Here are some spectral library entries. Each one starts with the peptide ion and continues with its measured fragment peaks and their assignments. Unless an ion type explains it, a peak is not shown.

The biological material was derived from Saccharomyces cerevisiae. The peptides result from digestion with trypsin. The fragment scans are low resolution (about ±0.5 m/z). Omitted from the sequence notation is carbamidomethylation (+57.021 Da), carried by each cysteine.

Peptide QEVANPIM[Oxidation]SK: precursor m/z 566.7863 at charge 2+
240.1	90 <b2-H2O+>
340.2	261 <b3-NH3+>
357.2	55 <b3+>
381.2	51 <y3+>
411.2	137 <b4-NH3+>
494.3	58 <y4+>
524.3	119 <b5-H2O+>
557.8	816 <prec-H2O++>
591.4	999 <y5+>
592.4	311 <y5+ 13C>
705.4	292 <y6+>
776.4	370 <y7+>
875.5	206 <y8+>
1004.6	69 <y9+>
Confidence: near certain

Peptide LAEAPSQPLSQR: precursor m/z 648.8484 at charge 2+
314.2	408 <b3+>
357.3	106 <a4+>
385.2	757 <b4+>
456.8	232 <y8++>
492.3	241 <y9++>
556.8	197 <y10++>
569.3	80 <b6+>
583.4	103 <y5-NH3+ or y11-H2O++>
592.4	83 <y11++>
600.4	679 <y5+>
601.4	156 <y5+ 13C>
639.9	140 <prec-H2O++>
669.4	132 <a7+>
697.4	147 <b7+>
698.4	82 <b7+ 13C>
815.5	285 <y7+>
816.5	164 <y7+ 13C>
912.5	999 <y8+>
913.5	633 <y8+ 13C>
Confidence: near certain